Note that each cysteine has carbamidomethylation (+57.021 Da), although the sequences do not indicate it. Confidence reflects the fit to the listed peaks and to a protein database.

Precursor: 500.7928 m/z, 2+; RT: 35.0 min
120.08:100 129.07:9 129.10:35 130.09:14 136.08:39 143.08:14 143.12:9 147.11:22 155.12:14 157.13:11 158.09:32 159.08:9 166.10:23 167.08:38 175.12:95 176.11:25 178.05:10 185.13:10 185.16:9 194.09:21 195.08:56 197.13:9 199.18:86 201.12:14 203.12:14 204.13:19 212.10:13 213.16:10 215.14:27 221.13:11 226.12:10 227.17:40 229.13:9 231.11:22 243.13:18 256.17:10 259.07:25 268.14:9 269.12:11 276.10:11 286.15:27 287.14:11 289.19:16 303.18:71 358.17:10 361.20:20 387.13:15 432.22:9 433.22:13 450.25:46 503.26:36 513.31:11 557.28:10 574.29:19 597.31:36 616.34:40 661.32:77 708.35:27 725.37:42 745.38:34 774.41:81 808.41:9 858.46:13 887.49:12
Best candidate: LLLSAQAER (99%)
PTMs: none
Share of listed intensity explained: 32%
Bonds covered: 6 of 8
Species: Proteus mirabilis
Precursor neutral mass: 999.571 Da
Marked peaks: 158.09 -> y1-NH3, 175.12 -> y1, 199.18 -> a2, 227.17 -> b2, 286.15 -> y2-H2O, 287.14 -> y2-NH3, 358.17 -> y3-NH3, 503.26 -> y4, 574.29 -> y5, 661.32 -> y6, 774.41 -> y7, 887.49 -> y8
Another precursor seems to contribute: AALELAEQR [z=2] - 143.08 -> b2, 256.17 -> b3, 303.18 -> y2, 432.22 -> y3, 616.34 -> y5, 745.38 -> y6, 858.46 -> y7

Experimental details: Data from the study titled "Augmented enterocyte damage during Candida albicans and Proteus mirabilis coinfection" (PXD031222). Organisms in this study: Candida albicans and Proteus mirabilis HI4320. Recorded for this sample: strain: HI4320; medium: KBM cell culture medium; treatment: none (unconditioned medium); time: 5 h. The protease here was trypsin. The data come from Q Exactive HF.